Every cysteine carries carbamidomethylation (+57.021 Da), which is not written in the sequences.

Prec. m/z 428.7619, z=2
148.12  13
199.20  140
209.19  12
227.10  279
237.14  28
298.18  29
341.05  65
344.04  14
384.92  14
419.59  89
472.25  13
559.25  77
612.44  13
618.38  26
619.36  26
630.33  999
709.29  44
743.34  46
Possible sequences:
- ILASKPVE (confidence 99%)
Modified residues: none; Elemental formula: C39H69N9O12; Theoretical neutral mass: 855.5066 Da; Precursor error: +3.1 ppm; Share of listed intensity explained: 90%; Bonds covered: 6 of 7; Protein: Ribosomal 5S rRNA E-loop binding protein Ctc/L25/TL5 containing protein, expressed (LOC_Os03g41612, Q10GV3); Protein positions: 232-239; Protein's organism: Oryza sativa; Residues the ladder does not order: P6-V7
Peak identities: y3+ (344.04), y4+ (472.25), y5+ (559.25), y6+ (630.33), y7+ (743.34), b2+ (227.10), b3+ (298.18), b7+ (709.29), b2-H2O+ (209.19), a2+ (199.20), precursor-H2O++ (419.59)

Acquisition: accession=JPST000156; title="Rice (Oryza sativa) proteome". The analysed material came from Oryza sativa. Experimental condition: material: undifferentiated cultured cells; extract: tryptic digest; fraction: IEF fraction 4. Proteins were digested with trypsin. The mass spectrometer used for acquisition was LTQ Orbitrap. Expect fragment mass errors of up to 0.5 m/z.